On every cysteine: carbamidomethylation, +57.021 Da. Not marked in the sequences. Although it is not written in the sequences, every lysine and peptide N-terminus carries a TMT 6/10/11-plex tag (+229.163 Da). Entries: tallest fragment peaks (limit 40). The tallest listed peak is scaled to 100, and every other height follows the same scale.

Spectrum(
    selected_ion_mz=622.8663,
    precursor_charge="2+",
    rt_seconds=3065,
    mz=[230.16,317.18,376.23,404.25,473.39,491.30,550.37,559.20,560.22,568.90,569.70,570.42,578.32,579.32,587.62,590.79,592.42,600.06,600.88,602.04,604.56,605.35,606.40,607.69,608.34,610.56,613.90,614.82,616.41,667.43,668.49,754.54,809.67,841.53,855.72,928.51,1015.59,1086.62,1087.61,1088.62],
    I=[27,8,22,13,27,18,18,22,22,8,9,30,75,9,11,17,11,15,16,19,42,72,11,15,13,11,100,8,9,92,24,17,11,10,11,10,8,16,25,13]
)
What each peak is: 473.39 is y2 | 570.42 is y3 | 667.43 is y4 | 754.54 is y5 | 841.53 is y6 | 928.51 is y7 | 317.18 is b1 | 404.25 is b2 | 491.30 is b3 | 578.32 is b4 | 550.37 is a4 | 376.23 is a2 or y1 | 613.90 is parent-H2O^2+ | 579.32 is b4 isotope | 668.49 is y4 isotope
Proposed sequence: SSSSPPPK
Certainty: secure, 99%
Also possible: none
Modified residues: only the fixed ones | Formula: C49[13C]8H95N11[15N]2O17 | Bonds covered: 6 of 7 | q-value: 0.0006 | From protein: Serine/arginine repetitive matrix protein 2 (SRRM2, Q9UQ35) | Position in protein: 817-824 | Neutral mass: 1243.718 Da | Order not fixed by the main ion series: P7-K8

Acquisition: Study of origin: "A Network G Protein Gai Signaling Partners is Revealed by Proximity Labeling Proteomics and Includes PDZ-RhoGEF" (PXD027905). The biological source of the sample is Homo sapiens. The peptides come from proteins digested with trypsin. Data were collected with CID fragmentation on Orbitrap Fusion. Fragments were measured at unit resolution, so match them within 0.5 m/z.